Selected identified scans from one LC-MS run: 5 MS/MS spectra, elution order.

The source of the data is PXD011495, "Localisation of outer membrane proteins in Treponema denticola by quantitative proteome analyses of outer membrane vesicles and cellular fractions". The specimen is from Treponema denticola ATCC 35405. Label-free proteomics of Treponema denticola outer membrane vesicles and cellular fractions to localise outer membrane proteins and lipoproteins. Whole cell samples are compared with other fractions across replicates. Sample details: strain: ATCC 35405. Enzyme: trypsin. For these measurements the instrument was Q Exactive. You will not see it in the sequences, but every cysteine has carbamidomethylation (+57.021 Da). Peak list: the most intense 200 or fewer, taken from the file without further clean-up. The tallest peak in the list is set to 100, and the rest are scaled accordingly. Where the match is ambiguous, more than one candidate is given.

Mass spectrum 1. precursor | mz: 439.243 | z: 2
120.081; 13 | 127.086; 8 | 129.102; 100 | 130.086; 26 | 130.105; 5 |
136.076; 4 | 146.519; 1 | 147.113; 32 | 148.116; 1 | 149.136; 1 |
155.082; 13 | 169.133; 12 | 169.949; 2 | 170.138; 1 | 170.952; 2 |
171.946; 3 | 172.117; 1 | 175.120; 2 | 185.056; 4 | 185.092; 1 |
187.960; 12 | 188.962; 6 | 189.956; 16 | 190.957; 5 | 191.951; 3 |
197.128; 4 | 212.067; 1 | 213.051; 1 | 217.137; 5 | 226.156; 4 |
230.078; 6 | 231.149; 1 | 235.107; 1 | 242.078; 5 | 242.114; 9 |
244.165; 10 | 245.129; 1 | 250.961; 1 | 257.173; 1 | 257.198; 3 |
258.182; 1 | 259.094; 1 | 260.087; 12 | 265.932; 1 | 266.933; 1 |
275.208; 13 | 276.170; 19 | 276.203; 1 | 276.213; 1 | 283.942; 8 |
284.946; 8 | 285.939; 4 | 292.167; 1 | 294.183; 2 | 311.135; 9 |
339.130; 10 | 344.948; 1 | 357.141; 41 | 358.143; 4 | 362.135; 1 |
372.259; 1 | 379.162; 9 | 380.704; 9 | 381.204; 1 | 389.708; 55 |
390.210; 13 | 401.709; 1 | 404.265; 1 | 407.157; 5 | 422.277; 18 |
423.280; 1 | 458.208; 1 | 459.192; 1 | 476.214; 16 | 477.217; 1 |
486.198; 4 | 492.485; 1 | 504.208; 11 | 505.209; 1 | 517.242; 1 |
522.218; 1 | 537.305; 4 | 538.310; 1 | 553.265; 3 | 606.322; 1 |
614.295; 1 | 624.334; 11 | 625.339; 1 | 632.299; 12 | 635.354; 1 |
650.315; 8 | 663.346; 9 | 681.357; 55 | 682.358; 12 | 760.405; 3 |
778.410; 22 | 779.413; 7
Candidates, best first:
1. VPGSDFKK (high, 99%)
Annotation:
| m/z | ion |
|---|---|
| 147.11 | y1 |
| 275.21 | y2 |
| 422.28 | y3 |
| 537.31 | y4 |
| 624.33 | y5 |
| 681.36 | y6 |
| 778.41 | y7 |
| 389.71 | y7++ |
| 197.13 | b2 |
| 129.10 | y1-H2O |
| 130.09 | y1-NH3 |
| 257.20 | y2-H2O |
| 258.18 | y2-NH3 |
| 404.27 | y3-H2O |
| 606.32 | y5-H2O |
| 663.35 | y6-H2O |
| 760.41 | y7-H2O |
| 380.70 | y7-H2O++ |
| 169.13 | a2 |
| 226.16 | a3 |
| 127.09 | int(PG-CO) |
| 155.08 | int(PG) |
| 242.08 | int(GSD-H2O) |
| 242.11 | int(PGS) |
| 260.09 | int(GSD) |
| 276.17 | int(FK) |
| 357.14 | int(PGSD) |
| 407.16 | int(GSDF) |
| 504.21 | int(PGSDF) |
| 120.08 | imm. F |
| 130.11 | y1-H2O isotope |
| 148.12 | y1 isotope |
| 170.14 | a2 isotope |
| 276.21 | y2 isotope |
| 358.14 | int(PGSD) isotope |
| 381.20 | y7-H2O++ isotope |
| 390.21 | y7++ isotope |
| 423.28 | y3 isotope |
| 505.21 | int(PGSDF) isotope |
| 538.31 | y4 isotope |
| 625.34 | y5 isotope |
| 682.36 | y6 isotope |
| 779.41 | y7 isotope |

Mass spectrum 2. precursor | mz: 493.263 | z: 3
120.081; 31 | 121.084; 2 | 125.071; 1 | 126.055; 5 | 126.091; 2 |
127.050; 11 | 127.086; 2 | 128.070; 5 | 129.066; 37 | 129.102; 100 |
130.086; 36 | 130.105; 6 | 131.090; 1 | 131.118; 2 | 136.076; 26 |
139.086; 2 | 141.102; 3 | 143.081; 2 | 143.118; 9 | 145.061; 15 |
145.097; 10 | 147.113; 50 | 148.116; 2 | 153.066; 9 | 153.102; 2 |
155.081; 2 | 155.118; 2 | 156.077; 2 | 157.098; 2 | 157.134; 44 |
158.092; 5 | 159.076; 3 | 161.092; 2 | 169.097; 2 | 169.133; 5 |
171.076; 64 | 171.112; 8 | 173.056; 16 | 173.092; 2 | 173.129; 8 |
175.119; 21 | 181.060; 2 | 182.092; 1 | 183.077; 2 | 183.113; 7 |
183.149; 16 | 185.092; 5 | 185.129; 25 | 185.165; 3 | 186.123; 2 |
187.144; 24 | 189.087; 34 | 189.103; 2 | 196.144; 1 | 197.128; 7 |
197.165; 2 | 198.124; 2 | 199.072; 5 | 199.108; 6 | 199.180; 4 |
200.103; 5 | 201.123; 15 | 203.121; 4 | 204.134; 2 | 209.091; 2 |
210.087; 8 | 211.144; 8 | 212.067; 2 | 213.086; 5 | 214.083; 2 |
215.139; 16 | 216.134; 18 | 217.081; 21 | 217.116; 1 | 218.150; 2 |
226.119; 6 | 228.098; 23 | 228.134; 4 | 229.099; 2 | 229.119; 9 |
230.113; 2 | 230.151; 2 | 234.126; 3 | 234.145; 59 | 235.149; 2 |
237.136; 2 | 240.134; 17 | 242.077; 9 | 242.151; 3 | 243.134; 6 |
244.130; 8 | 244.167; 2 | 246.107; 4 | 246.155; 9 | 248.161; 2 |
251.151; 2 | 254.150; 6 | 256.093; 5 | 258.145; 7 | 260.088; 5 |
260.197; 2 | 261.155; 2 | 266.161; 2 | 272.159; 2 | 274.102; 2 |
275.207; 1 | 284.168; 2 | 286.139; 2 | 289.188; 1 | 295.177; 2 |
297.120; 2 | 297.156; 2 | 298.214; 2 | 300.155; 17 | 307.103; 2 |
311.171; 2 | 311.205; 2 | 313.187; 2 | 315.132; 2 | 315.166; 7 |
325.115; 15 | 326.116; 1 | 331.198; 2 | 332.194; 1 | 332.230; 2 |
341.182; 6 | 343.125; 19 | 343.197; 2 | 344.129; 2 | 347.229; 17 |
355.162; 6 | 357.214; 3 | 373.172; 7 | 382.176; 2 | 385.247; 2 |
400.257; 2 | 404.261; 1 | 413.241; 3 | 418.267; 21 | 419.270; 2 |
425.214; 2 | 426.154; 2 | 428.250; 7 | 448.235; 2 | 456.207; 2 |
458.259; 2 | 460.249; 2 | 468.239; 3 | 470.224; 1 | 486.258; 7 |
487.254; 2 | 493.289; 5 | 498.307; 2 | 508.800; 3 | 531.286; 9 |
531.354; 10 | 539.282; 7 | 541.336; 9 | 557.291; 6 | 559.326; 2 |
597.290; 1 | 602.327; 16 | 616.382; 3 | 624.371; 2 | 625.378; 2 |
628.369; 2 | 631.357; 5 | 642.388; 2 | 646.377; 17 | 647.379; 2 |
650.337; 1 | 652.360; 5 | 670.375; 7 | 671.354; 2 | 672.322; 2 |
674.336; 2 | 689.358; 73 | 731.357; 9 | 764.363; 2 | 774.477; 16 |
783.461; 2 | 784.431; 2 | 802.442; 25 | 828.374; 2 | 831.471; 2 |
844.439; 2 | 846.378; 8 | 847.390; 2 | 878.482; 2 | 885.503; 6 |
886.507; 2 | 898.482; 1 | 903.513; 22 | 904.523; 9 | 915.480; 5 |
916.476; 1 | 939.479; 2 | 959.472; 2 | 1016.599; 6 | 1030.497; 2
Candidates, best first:
1. TDGSTIEKDIALSK (high, 99%)
Annotation:
| m/z | ion |
|---|---|
| 147.11 | y1 |
| 234.15 | y2 |
| 347.23 | y3 |
| 418.27 | y4 |
| 531.35 | y5 |
| 646.38 | y6 |
| 774.48 | y7 |
| 903.51 | y8 |
| 1016.60 | y9 |
| 508.80 | y9++ |
| 559.33 | y10++ |
| 631.36 | y12++ |
| 217.08 | b2 |
| 274.10 | b3 |
| 129.10 | y1-H2O |
| 130.09 | y1-NH3 |
| 216.13 | y2-H2O |
| 217.12 | y2-NH3 |
| 400.26 | y4-H2O |
| 201.12 | y4-NH3++ |
| 628.37 | y6-H2O |
| 885.50 | y8-H2O |
| 199.07 | b2-H2O |
| 256.09 | b3-H2O |
| 343.13 | b4-H2O |
| 189.09 | a2 |
| 246.11 | a3 |
| 487.25 | precursor-H2O+++ |
| 242.08 | int(DGS-H2O) |
| 254.15 | int(ALS-H2O) |
| 260.09 | int(DGS) |
| 272.16 | int(ALS) |
| 298.21 | int(IAL) |
| 300.16 | int(DIA) |
| 355.16 | int(EKD-H2O) |
| 357.21 | int(KDI) |
| 373.17 | int(EKD) |
| 385.25 | int(IALS) |
| 413.24 | int(DIAL) |
| 428.25 | int(KDIA) |
| 486.26 | int(IEKD) |
| 130.11 | y1-H2O isotope |
| 131.09 | y1-NH3 isotope |
| 148.12 | y1 isotope |
| 235.15 | y2 isotope |
| 344.13 | b4-H2O isotope |
| 419.27 | y4 isotope |
| 647.38 | y6 isotope |
| 886.51 | y8-H2O isotope |
| 904.52 | y8 isotope |

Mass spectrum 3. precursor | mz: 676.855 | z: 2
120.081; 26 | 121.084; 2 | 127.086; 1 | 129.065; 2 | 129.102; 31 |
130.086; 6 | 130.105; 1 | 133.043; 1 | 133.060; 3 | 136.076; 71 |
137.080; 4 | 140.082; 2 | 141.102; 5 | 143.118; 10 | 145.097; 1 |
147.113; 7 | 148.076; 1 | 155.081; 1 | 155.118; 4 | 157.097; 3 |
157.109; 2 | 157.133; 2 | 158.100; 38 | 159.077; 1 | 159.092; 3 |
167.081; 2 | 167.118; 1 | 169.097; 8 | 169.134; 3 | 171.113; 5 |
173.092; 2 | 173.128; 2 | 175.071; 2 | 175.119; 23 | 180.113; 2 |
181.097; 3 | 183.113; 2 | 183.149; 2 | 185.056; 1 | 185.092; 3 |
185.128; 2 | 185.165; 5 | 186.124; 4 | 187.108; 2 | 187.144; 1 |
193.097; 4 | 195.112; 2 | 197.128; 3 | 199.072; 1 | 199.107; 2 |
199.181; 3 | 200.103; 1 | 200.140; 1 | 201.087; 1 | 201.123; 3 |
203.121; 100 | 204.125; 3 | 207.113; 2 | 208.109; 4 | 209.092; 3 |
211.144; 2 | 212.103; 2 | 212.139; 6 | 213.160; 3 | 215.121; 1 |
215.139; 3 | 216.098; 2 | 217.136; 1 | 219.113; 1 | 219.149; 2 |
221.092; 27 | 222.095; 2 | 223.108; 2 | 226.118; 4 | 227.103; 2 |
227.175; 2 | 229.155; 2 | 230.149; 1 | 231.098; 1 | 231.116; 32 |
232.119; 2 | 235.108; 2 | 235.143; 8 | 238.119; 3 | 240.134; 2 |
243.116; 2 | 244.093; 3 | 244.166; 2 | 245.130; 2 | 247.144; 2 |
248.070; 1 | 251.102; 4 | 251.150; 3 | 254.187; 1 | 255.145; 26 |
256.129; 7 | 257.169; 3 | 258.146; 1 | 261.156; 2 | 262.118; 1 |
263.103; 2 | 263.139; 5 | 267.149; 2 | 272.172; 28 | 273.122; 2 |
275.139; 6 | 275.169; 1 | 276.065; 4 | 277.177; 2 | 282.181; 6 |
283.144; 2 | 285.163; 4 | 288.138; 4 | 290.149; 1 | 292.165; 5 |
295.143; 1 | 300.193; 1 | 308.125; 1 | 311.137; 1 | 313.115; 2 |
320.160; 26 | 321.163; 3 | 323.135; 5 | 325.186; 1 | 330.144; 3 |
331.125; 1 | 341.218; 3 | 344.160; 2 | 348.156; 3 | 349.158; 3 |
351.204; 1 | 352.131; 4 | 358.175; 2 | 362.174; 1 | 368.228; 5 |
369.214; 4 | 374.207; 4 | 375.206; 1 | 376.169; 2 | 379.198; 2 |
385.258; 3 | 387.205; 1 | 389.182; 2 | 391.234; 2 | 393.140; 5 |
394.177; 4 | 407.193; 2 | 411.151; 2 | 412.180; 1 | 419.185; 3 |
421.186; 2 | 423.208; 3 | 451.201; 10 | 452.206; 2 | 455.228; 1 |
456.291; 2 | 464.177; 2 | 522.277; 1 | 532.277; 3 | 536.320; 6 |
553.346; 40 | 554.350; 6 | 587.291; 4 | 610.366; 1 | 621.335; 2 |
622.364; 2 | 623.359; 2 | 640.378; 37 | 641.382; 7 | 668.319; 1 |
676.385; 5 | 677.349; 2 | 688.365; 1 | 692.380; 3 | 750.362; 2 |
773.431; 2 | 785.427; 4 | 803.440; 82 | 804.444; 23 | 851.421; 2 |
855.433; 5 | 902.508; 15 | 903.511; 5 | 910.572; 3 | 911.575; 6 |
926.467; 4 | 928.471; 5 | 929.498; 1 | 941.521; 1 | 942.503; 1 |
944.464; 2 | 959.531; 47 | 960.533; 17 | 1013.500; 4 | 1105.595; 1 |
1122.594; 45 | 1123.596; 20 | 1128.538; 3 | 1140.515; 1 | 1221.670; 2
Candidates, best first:
1. MVYGVYSPALPR (high, 99%)
Annotation:
| m/z | ion |
|---|---|
| 175.12 | y1 |
| 272.17 | y2 |
| 385.26 | y3 |
| 456.29 | y4 |
| 553.35 | y5 |
| 640.38 | y6 |
| 803.44 | y7 |
| 902.51 | y8 |
| 959.53 | y9 |
| 1122.59 | y10 |
| 1221.67 | y11 |
| 231.12 | b2 |
| 394.18 | b3 |
| 451.20 | b4 |
| 157.11 | y1-H2O |
| 255.15 | y2-NH3 |
| 368.23 | y3-NH3 |
| 536.32 | y5-NH3 |
| 622.36 | y6-H2O |
| 785.43 | y7-H2O |
| 941.52 | y9-H2O |
| 942.50 | y9-NH3 |
| 376.17 | b3-H2O |
| 203.12 | a2 |
| 423.21 | a4 |
| 129.10 | int(GV-CO) |
| 141.10 | int(PA-CO) |
| 157.10 | int(GV) |
| 157.13 | int(AL-CO) |
| 167.08 | int(SP-H2O) |
| 169.10 | int(PA) |
| 183.15 | int(LP-CO) |
| 185.09 | int(SP) |
| 185.13 | int(AL) |
| 193.10 | int(YG-CO) |
| 211.14 | int(LP) |
| 221.09 | int(YG) |
| 223.11 | int(YS-CO) |
| 235.14 | int(VY-CO) |
| 238.12 | int(SPA-H2O) |
| 251.10 | int(YS) |
| 256.13 | int(SPA) |
| 263.14 | int(VY) |
| 282.18 | int(PAL) |
| 320.16 | int(VYG) |
| 330.14 | int(YSP-H2O) |
| 348.16 | int(YSP) |
| 369.21 | int(SPAL) |
| 407.19 | int(GVYS) |
| 136.08 | imm. Y |
| 130.11 | int(GV-CO) isotope |
| 137.08 | imm. Y isotope |
| 204.13 | a2 isotope |
| 222.10 | int(YG) isotope |
| 232.12 | b2 isotope |
| 321.16 | int(VYG) isotope |
| 452.21 | b4 isotope |
| 554.35 | y5 isotope |
| 641.38 | y6 isotope |
| 804.44 | y7 isotope |
| 903.51 | y8 isotope |
| 960.53 | y9 isotope |
| 1123.60 | y10 isotope |

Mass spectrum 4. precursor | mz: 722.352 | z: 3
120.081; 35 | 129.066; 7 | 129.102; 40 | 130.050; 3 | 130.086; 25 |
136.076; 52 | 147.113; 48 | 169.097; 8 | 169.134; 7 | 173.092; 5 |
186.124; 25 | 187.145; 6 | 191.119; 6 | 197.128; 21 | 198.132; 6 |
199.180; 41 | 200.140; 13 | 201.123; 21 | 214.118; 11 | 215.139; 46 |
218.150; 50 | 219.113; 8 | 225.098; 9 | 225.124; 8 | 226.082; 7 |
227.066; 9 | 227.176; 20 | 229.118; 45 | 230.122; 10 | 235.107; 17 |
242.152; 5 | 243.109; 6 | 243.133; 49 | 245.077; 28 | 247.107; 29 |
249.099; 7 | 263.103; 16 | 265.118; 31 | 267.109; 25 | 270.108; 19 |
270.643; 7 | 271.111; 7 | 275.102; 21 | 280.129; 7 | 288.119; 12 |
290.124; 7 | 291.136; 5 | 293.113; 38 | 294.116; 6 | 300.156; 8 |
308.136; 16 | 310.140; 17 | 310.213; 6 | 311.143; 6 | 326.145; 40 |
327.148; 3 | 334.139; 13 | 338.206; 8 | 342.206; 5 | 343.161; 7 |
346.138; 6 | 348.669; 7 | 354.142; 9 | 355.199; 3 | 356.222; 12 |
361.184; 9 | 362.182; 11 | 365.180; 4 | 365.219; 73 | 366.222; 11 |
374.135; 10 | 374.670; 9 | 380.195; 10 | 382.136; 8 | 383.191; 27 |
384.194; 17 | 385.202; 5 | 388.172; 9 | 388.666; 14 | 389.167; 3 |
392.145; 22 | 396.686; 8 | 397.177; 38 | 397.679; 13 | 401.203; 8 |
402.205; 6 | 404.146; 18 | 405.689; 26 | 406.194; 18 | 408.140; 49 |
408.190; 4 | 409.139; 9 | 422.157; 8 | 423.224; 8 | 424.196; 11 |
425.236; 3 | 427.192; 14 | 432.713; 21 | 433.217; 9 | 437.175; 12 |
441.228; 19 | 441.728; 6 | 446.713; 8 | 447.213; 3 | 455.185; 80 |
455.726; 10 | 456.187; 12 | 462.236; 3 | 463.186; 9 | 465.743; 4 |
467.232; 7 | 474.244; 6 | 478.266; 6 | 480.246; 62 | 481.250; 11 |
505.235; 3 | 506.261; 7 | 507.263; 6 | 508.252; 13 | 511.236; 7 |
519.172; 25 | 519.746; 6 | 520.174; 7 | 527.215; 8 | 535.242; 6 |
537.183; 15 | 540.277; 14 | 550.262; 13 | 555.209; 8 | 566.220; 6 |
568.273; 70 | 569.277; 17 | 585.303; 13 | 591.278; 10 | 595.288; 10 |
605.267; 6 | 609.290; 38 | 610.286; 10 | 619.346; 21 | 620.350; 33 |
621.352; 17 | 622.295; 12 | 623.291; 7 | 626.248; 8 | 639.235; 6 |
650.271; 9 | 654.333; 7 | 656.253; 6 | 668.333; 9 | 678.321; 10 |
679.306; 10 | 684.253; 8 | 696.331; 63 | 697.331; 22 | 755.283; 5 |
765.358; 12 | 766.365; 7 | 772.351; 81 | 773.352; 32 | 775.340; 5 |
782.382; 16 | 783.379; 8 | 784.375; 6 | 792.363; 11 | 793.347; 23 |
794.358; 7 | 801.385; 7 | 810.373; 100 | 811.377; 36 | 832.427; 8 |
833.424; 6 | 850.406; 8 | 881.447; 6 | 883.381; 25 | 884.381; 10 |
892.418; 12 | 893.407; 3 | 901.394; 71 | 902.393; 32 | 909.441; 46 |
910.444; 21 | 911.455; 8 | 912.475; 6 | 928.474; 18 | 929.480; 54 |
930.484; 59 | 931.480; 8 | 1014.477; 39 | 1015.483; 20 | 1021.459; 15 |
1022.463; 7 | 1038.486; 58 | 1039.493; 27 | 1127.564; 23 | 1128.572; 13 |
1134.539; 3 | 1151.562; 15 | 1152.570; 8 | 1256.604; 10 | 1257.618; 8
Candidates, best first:
1. TSHELQNVELIEYEDFAK (high, 99%)
Annotation:
| m/z | ion |
|---|---|
| 147.11 | y1 |
| 218.15 | y2 |
| 365.22 | y3 |
| 480.25 | y4 |
| 609.29 | y5 |
| 772.35 | y6 |
| 901.39 | y7 |
| 1014.48 | y8 |
| 1127.56 | y9 |
| 1256.60 | y10 |
| 326.15 | b3 |
| 455.19 | b4 |
| 568.27 | b5 |
| 696.33 | b6 |
| 348.67 | b6++ |
| 810.37 | b7 |
| 405.69 | b7++ |
| 909.44 | b8 |
| 1038.49 | b9 |
| 519.75 | b9++ |
| 1151.56 | b10 |
| 129.10 | y1-H2O |
| 130.09 | y1-NH3 |
| 200.14 | y2-H2O |
| 201.12 | y2-NH3 |
| 462.24 | y4-H2O |
| 591.28 | y5-H2O |
| 883.38 | y7-H2O |
| 308.14 | b3-H2O |
| 437.18 | b4-H2O |
| 550.26 | b5-H2O |
| 678.32 | b6-H2O |
| 679.31 | b6-NH3 |
| 792.36 | b7-H2O |
| 793.35 | b7-NH3 |
| 396.69 | b7-H2O++ |
| 397.18 | b7-NH3++ |
| 892.42 | b8-NH3 |
| 446.71 | b8-NH3++ |
| 1021.46 | b9-NH3 |
| 511.24 | b9-NH3++ |
| 1134.54 | b10-NH3 |
| 427.19 | a4 |
| 540.28 | a5 |
| 668.33 | a6 |
| 782.38 | a7 |
| 881.45 | a8 |
| 186.12 | int(NV-CO) |
| 191.12 | int(FA-CO) |
| 199.18 | int(LI-CO) |
| 214.12 | int(NV) |
| 215.14 | int(EL-CO) |
| 219.11 | int(FA) |
| 225.10 | int(SH) |
| 225.12 | int(EL-H2O) |
| 227.07 | int(ED-H2O) |
| 227.18 | int(LI) |
| 235.11 | int(DF-CO) |
| 242.15 | int(LQ) |
| 243.11 | int(QN) |
| 243.13 | int(EL) |
| 245.08 | int(ED) |
| 249.10 | int(HE-H2O) |
| 263.10 | int(DF) |
| 265.12 | int(EY-CO) |
| 267.11 | int(HE) |
| 275.10 | int(EY-H2O) |
| 293.11 | int(EY) |
| 334.14 | int(DFA) |
| 343.16 | int(NVE) |
| 354.14 | int(SHE) |
| 362.18 | int(HEL-H2O) |
| 374.14 | int(EDF-H2O) |
| 380.20 | int(HEL) |
| 392.15 | int(EDF) |
| 404.15 | int(EYE-H2O) |
| 406.19 | int(IEY) |
| 408.14 | int(YED) |
| 422.16 | int(EYE) |
| 508.25 | int(HELQ) |
| 535.24 | int(IEYE) |
| 537.18 | int(EYED) |
| 555.21 | int(YEDF) |
| 120.08 | imm. F |
| 136.08 | imm. Y |
| 294.12 | int(EY) isotope |
| 327.15 | b3 isotope |
| 366.22 | y3 isotope |
| 397.68 | b7-NH3++ isotope |
| 447.21 | b8-NH3++ isotope |
| 456.19 | b4 isotope |
| 481.25 | y4 isotope |
| 569.28 | b5 isotope |
| 697.33 | b6 isotope |
| 773.35 | y6 isotope |
| 783.38 | a7 isotope |
| 784.38 | a7 2nd isotope |
| 794.36 | b7-NH3 isotope |
| 811.38 | b7 isotope |
| 884.38 | y7-H2O isotope |
| 902.39 | y7 isotope |
| 910.44 | b8 isotope |
| 1015.48 | y8 isotope |
| 1022.46 | b9-NH3 isotope |
| 1039.49 | b9 isotope |
| 1128.57 | y9 isotope |
| 1152.57 | b10 isotope |
| 1257.62 | y10 isotope |
Probable second peptide in the scan: LDATLPPDPVFEK, charge 2, m/z 721.38; its peaks: b2 229.12, b3 300.16, b4 401.20, y3 423.22, y5 619.35, y8 928.47

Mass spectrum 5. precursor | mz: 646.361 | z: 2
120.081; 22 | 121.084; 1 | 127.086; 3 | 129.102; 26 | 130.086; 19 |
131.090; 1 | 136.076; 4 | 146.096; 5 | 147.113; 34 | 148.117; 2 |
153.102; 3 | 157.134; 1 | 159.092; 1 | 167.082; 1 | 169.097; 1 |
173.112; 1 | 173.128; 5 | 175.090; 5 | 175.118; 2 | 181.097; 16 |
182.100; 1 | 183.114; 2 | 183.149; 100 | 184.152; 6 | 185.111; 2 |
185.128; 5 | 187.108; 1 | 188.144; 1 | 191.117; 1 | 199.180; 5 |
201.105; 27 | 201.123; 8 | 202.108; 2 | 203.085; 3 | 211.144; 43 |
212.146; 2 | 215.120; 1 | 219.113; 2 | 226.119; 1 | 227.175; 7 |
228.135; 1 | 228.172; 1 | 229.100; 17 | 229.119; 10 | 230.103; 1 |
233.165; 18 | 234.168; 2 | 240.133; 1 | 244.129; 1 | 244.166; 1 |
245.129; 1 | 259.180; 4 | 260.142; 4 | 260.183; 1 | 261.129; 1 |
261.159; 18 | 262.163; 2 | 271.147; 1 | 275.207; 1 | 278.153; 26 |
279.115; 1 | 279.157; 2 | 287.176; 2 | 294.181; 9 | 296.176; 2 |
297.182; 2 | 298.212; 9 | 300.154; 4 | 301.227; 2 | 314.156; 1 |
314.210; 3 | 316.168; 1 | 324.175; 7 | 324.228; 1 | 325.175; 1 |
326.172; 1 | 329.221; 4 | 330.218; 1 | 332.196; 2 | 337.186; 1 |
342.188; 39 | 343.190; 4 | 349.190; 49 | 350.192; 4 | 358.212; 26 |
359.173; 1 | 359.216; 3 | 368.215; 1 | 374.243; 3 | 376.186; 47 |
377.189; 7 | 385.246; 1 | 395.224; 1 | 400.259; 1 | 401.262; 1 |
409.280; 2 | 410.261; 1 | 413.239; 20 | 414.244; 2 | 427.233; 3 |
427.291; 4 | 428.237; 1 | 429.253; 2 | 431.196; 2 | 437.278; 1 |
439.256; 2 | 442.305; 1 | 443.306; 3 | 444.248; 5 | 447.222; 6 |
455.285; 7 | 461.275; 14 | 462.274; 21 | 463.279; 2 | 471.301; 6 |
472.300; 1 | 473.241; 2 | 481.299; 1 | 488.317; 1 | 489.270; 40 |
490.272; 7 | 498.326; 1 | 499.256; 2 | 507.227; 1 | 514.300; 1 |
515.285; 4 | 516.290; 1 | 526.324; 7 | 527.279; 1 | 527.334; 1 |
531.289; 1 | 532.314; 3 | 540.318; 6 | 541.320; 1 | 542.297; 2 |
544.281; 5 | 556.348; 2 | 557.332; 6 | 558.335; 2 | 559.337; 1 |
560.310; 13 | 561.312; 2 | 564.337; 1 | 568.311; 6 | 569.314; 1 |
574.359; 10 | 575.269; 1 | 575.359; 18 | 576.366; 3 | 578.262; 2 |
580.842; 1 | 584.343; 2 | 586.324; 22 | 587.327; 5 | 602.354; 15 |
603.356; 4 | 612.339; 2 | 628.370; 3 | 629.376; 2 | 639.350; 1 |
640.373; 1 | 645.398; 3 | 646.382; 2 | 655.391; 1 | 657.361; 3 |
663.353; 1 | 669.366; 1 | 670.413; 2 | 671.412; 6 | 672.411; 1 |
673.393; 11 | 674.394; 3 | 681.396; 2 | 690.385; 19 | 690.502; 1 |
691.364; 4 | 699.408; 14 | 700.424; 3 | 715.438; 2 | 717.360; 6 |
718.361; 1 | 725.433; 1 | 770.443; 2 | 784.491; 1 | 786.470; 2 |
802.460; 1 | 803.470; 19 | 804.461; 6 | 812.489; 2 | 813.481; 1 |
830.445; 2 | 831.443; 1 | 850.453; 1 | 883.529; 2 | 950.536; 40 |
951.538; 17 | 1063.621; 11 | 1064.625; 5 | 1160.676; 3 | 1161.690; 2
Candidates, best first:
1. MPIFLDLIAMK (high, 99%)
Annotation:
| m/z | ion |
|---|---|
| 147.11 | y1 |
| 278.15 | y2 |
| 349.19 | y3 |
| 462.27 | y4 |
| 575.36 | y5 |
| 690.39 | y6 |
| 803.47 | y7 |
| 950.54 | y8 |
| 1063.62 | y9 |
| 532.31 | y9++ |
| 1160.68 | y10 |
| 580.84 | y10++ |
| 229.10 | b2 |
| 342.19 | b3 |
| 717.36 | b6 |
| 830.45 | b7 |
| 129.10 | y1-H2O |
| 130.09 | y1-NH3 |
| 260.14 | y2-H2O |
| 261.13 | y2-NH3 |
| 337.19 | y6-NH3++ |
| 324.18 | b3-H2O |
| 201.11 | a2 |
| 298.21 | int(LIA) |
| 316.17 | int(IAM) |
| 358.21 | int(PIF) |
| 374.24 | int(IFL) |
| 376.19 | int(FLD) |
| 413.24 | int(DLIA) |
| 429.25 | int(LIAM) |
| 455.29 | int(LDLI) |
| 489.27 | int(IFLD) |
| 586.32 | int(PIFLD) |
| 699.41 | int(PIFLDL) |
| 120.08 | imm. F |
| 121.08 | imm. F isotope |
| 131.09 | y1-NH3 isotope |
| 148.12 | y1 isotope |
| 202.11 | a2 isotope |
| 230.10 | b2 isotope |
| 279.16 | y2 isotope |
| 325.18 | b3-H2O isotope |
| 343.19 | b3 isotope |
| 350.19 | y3 isotope |
| 359.22 | int(PIF) isotope |
| 377.19 | int(FLD) isotope |
| 414.24 | int(DLIA) isotope |
| 463.28 | y4 isotope |
| 490.27 | int(IFLD) isotope |
| 576.37 | y5 isotope |
| 587.33 | int(PIFLD) isotope |
| 718.36 | b6 isotope |
| 831.44 | b7 isotope |
| 951.54 | y8 isotope |
| 1064.63 | y9 isotope |